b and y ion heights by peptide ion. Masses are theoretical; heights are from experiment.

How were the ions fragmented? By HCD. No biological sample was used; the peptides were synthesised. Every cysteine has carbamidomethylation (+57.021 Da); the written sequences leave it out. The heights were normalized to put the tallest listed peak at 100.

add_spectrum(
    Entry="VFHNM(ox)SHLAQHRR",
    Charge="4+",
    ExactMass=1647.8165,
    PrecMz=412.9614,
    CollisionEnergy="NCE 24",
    m_z=[175.12, 247.14, 334.19, 390.73, 422.55, 459.26, 468.23, 517.26, 633.32],
    rel_int=[7, 5, 4, 13, 11, 6, 100, 30, 15],
    label=["y1", "b2", "y5++", "y6++", "y10+++", "y7++", "y11+++", "y12+++", "y10++"]
)

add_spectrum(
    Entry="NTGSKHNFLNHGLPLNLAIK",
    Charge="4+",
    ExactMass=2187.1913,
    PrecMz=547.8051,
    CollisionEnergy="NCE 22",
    m_z=[147.11, 216.10, 260.20, 313.16, 331.23, 370.18, 384.75, 417.54, 436.55, 441.29, 443.71, 444.32, 474.24, 506.59, 521.97, 557.28, 558.36, 567.66, 582.30, 595.36, 610.36, 620.00, 625.31, 625.80, 639.37, 643.67, 651.90, 654.32, 658.37, 671.45, 692.06, 710.86, 725.43, 768.50, 782.45, 850.98, 872.95, 881.58, 938.60, 965.01],
    rel_int=[4, 19, 2, 2, 2, 4, 74, 4, 38, 2, 3, 2, 100, 1, 3, 2, 7, 4, 3, 1, 2, 2, 1, 5, 5, 1, 4, 14, 70, 2, 19, 31, 3, 60, 2, 2, 2, 2, 2, 2],
    label=["y1", "b2", "y2", "b6++", "y3", "b7++", "y7++", "b11+++", "b12+++", "y8++", "b8++", "y4", "b13+++", "b14+++", "y14+++", "b10++", "y5", "y15+++", "b16+++", "y11++", "y16+++", "b17+++", "b6", "b11++", "y17+++", "b18+++", "y12++", "b12++", "y18+++", "y6", "y19+++", "b13++", "y13++", "y7", "y14++", "y15++", "b16++", "y8", "y9", "b18++"]
)

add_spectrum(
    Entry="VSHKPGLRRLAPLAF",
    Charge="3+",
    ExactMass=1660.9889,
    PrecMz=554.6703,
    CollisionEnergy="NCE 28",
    m_z=[166.09, 187.11, 237.12, 324.17, 438.26, 447.26, 452.26, 516.31, 605.87, 608.38, 669.92, 713.44, 738.45, 748.96, 781.97],
    rel_int=[65, 21, 18, 16, 3, 5, 12, 5, 100, 6, 86, 31, 87, 61, 56],
    label=["y1", "b2", "y2", "b3", "b8++", "y4", "b4", "b9++", "y11++", "b11++", "y12++", "b13++", "y13++", "b14++", "y14++"]
)

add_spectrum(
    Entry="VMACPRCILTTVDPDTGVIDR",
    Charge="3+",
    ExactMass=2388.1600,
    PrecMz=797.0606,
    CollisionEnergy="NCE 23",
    m_z=[175.12, 231.12, 302.15, 403.23, 436.73, 462.18, 494.24, 494.73, 543.77, 551.27, 559.32, 594.30, 601.80, 644.82, 652.32, 660.37, 701.85, 759.37, 775.39, 872.45, 964.50, 987.47, 988.45, 1044.51, 1080.03, 1086.54, 1101.54, 1145.55, 1187.59, 1202.58, 1288.64, 1303.63, 1402.70, 1517.73],
    rel_int=[4, 10, 4, 5, 37, 3, 10, 10, 3, 14, 7, 4, 5, 5, 5, 12, 3, 23, 16, 100, 10, 78, 37, 4, 19, 19, 16, 2, 13, 10, 11, 4, 6, 10],
    label=["y1", "b2", "b3", "y3", "y8++", "b4", "y9++", "b8++", "y10++", "b9++", "y5", "y11++", "b10++", "y12++", "b11++", "y6", "b12++", "b13++", "y7", "y8", "y17++", "y9", "b8", "y18++", "y19++", "y10", "b9", "y20++", "y11", "b10", "y12", "b11", "b12", "b13"]
)

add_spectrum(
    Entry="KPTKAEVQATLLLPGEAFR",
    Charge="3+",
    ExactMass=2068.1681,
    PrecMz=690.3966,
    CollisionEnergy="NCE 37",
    m_z=[175.12, 226.15, 290.15, 338.67, 393.22, 477.27, 522.27, 527.80, 579.29, 655.38, 676.34, 754.45, 789.43, 902.51, 953.54, 1015.59, 1054.59, 1116.64, 1167.67],
    rel_int=[27, 5, 3, 13, 7, 3, 5, 6, 14, 4, 100, 5, 27, 26, 4, 6, 4, 5, 4],
    label=["y1", "b2", "y5++", "y6++", "y3", "b9++", "y4", "b10++", "y5", "b6", "y6", "b7", "y7", "y8", "b9", "y9", "b10", "y10", "b11"]
)

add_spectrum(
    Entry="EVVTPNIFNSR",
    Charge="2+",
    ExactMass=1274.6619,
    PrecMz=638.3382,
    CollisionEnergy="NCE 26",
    m_z=[175.12, 229.12, 262.15, 328.19, 376.19, 424.22, 429.23, 474.75, 523.26, 524.28, 573.82, 636.35, 750.39, 753.41, 847.44, 948.49, 1047.56],
    rel_int=[1, 25, 1, 14, 2, 39, 12, 20, 11, 2, 1, 3, 3, 1, 100, 39, 28],
    label=["y1", "b2", "y2", "b3", "y3", "y7++", "b4", "y8++", "y4", "y9++", "y10++", "y5", "y6", "b7", "y7", "y8", "y9"]
)

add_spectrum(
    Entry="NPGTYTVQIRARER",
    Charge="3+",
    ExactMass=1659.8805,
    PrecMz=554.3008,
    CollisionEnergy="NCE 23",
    m_z=[175.12, 212.10, 269.12, 370.17, 464.78, 514.31, 564.83, 646.37, 696.89, 725.40, 743.89, 773.93],
    rel_int=[19, 35, 8, 13, 3, 7, 46, 69, 55, 100, 15, 8],
    label=["y1", "b2", "b3", "b4", "y7++", "y8++", "y9++", "y10++", "y11++", "y12++", "b13++", "y13++"]
)

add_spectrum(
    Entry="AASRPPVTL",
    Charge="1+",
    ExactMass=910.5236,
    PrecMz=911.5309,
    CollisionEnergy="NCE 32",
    m_z=[143.08, 230.11, 386.21, 429.27, 483.27, 526.32, 679.39, 682.42, 769.46, 780.44],
    rel_int=[2, 3, 96, 6, 2, 100, 4, 4, 3, 10],
    label=["b2", "b3", "b4", "y4", "b5", "y5", "b7", "y6", "y7", "b8"]
)

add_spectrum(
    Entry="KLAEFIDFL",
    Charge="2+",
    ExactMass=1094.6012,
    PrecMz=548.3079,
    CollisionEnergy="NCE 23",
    m_z=[132.10, 279.17, 313.22, 394.20, 409.23, 442.27, 482.76, 507.28, 589.33, 654.35, 702.42, 817.45, 964.51],
    rel_int=[23, 43, 3, 8, 5, 8, 5, 3, 13, 4, 30, 100, 61],
    label=["y1", "y2", "b3", "y3", "b7++", "b4", "b8++", "y4", "b5", "y5", "b6", "b7", "b8"]
)